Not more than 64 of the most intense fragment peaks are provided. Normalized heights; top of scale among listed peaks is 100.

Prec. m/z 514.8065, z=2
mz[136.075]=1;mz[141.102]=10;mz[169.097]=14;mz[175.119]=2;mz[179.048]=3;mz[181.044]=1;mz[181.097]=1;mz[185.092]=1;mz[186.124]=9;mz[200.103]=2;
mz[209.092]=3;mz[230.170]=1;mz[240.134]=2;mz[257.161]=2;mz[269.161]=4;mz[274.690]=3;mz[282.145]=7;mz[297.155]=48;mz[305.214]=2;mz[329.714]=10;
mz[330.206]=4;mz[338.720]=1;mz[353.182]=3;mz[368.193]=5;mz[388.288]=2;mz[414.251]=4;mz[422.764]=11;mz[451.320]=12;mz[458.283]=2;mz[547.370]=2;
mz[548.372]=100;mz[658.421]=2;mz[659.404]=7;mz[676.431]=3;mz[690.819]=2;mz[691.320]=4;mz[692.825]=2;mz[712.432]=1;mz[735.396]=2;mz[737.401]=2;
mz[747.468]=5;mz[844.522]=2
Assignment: [+42.0106]-AAPAQPK[+304.2071]
Match confidence: very high, 99%
Other candidates: none in contention
Mods: acetylation on the N-terminus and a TMTpro tag on K7
Formula: C40[13C]7H78N10[15N]2O13
Bond coverage: 6 of 6
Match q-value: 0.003
Protein match: RNA helicase aquarius (Aqr, Q8CFQ3)
Organism: Mus musculus
Measured neutral mass: 1027.598 Da
Ions assigned:
mz[136.075]=1 ?;mz[141.102]=10 internal AP-CO;mz[169.097]=14 internal AP;mz[175.119]=2 ?;mz[179.048]=3 ?;mz[181.044]=1 ?;mz[181.097]=1 ?;mz[185.092]=1 b2;mz[186.124]=9 ?;mz[200.103]=2 internal AQ;
mz[209.092]=3 ?;mz[230.170]=1 ?;mz[240.134]=2 internal APA;mz[257.161]=2 ?;mz[269.161]=4 ?;mz[274.690]=3 ?;mz[282.145]=7 b3;mz[297.155]=48 internal PAQ;mz[305.214]=2 tag ion;mz[329.714]=10 ?;
mz[330.206]=4 ?;mz[338.720]=1 ?;mz[353.182]=3 b4;mz[368.193]=5 internal APAQ;mz[388.288]=2 ?;mz[414.251]=4 y5-NH3(2+);mz[422.764]=11 y5(2+);mz[451.320]=12 y1;mz[458.283]=2 y6(2+);mz[547.370]=2 ?;
mz[548.372]=100 y2;mz[658.421]=2 y3-H2O;mz[659.404]=7 y3-NH3;mz[676.431]=3 y3;mz[690.819]=2 ?;mz[691.320]=4 ?;mz[692.825]=2 ?;mz[712.432]=1 ?;mz[735.396]=2 ?;mz[737.401]=2 ?;
mz[747.468]=5 y4;mz[844.522]=2 y5

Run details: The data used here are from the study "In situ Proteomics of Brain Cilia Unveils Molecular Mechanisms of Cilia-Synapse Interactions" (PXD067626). The sample analysed here came from Mus musculus. The sample: extract: streptavidin-enriched biotinylated proteins; fraction: fraction 3. Digestion: trypsin. Fragmentation method: HCD.